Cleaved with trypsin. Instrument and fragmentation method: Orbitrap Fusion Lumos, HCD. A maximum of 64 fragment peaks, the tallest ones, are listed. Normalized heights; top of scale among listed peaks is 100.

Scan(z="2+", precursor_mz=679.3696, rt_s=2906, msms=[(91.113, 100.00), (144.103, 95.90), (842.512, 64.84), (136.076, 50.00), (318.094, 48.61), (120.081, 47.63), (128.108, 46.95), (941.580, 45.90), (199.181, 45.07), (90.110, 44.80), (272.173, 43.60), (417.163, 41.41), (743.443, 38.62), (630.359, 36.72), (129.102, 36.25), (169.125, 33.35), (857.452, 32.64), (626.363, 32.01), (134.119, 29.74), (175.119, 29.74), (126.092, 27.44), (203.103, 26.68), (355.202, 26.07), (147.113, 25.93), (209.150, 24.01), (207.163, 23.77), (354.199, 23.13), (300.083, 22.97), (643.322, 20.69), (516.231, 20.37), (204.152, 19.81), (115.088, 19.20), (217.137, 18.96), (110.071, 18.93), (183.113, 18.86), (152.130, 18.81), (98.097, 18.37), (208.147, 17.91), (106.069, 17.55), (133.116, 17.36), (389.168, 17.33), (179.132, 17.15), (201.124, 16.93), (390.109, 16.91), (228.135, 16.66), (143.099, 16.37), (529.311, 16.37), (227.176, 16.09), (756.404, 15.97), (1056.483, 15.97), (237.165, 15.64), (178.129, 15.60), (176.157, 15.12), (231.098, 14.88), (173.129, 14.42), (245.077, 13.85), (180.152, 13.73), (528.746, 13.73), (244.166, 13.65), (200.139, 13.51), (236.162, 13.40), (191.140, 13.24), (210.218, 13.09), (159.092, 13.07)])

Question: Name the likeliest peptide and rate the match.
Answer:
#1 DSDVVVITSGIPR (0.99)

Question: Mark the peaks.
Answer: 175.12 y1, 272.17 y2, 300.08 b3-H2O, 318.09 b3, 355.20 int. SGIP, 389.17 a4, 417.16 b4, 516.23 b5, 529.31 y5, 630.36 y6, 743.44 y7, 842.51 y8, 941.58 y9

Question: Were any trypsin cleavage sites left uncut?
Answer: Missed cleavages: none.

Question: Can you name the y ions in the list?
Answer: y1, y2, y5, y6, y7, y8 and y9.

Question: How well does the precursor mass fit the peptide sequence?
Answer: By calculation the m/z is 679.3697, which means an error of -0.2 ppm.

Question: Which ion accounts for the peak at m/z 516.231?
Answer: The peak at m/z 516.231 is assigned to b5, which represents the first 5 residues (DSDVV), charge 1+.